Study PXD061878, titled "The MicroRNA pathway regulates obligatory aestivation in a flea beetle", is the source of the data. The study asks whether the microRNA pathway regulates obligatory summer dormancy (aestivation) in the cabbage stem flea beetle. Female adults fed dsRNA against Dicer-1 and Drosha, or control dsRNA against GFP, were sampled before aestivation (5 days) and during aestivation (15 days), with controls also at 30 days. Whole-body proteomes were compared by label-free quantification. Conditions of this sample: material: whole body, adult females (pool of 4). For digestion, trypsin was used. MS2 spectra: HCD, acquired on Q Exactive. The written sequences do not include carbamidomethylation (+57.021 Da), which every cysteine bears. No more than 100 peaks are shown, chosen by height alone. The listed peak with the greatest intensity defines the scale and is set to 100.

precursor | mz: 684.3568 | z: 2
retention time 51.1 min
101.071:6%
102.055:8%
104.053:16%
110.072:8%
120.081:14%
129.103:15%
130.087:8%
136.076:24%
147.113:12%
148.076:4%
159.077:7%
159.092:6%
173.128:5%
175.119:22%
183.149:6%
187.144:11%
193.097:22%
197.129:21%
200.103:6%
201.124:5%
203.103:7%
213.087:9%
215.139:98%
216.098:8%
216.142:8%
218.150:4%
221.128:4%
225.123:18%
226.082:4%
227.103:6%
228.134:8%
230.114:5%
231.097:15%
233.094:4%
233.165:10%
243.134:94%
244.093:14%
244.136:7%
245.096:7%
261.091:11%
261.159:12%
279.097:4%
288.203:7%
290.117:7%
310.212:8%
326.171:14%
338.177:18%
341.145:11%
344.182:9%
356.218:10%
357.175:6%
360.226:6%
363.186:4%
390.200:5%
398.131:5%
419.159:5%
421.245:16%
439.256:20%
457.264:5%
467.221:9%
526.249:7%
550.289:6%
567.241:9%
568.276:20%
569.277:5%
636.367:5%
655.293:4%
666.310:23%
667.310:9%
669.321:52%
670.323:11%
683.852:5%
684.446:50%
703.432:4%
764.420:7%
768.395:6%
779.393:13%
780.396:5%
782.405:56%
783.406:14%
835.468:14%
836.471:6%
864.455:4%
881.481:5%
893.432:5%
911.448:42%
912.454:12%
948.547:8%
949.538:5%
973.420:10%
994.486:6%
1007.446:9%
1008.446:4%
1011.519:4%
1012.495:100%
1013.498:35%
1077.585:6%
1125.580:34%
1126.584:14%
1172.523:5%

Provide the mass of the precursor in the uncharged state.
By the relation M = (m/z − 1.00728) × 2, M is 1366.699 Da.

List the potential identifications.
ELITELTTEYR (99%)

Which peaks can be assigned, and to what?
1012.495 [y8]; 215.139 [a2]; 243.134 [b2]; 782.405 [y6]; 669.321 [y5]; 911.448 [y7]; 1013.498 [y8 isotope]; 1125.580 [y9]; 136.076 [imm(Y)]; 175.119 [y1]; 439.256 [b4-H2O]; 568.276 [y4]; 225.123 [b2-H2O]; 231.097 [internal-TE]; 1126.584 [y9 isotope]; 783.406 [y6 isotope]; 326.171 [internal-ITE-H2O]; 912.454 [y7 isotope]; 670.323 [y5 isotope]; 356.218 [b3]; 344.182 [internal-ITE]; 467.221 [y3]; 213.087 [internal-TE-H2O]; 216.142 [a2 isotope]; 102.055 [a1]; 244.136 [b2 isotope]; 203.103 [internal-TT]; 994.486 [y8-H2O]; 893.432 [y7-H2O]; 457.264 [b4]; 569.277 [y4 isotope]

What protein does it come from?
K Homology domain-containing protein (PSYICH_LOCUS2350, A0A9P0G7W7), residues 118 to 128.

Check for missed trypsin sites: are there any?
Missed sites: 0.

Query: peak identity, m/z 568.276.
The signal at m/z 568.276 is annotated y4: the last 4 residues (TEYR), charge 1+.

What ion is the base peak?
That peak, m/z 1012.495, is y8: the last 8 residues (TELTTEYR), charge 1+.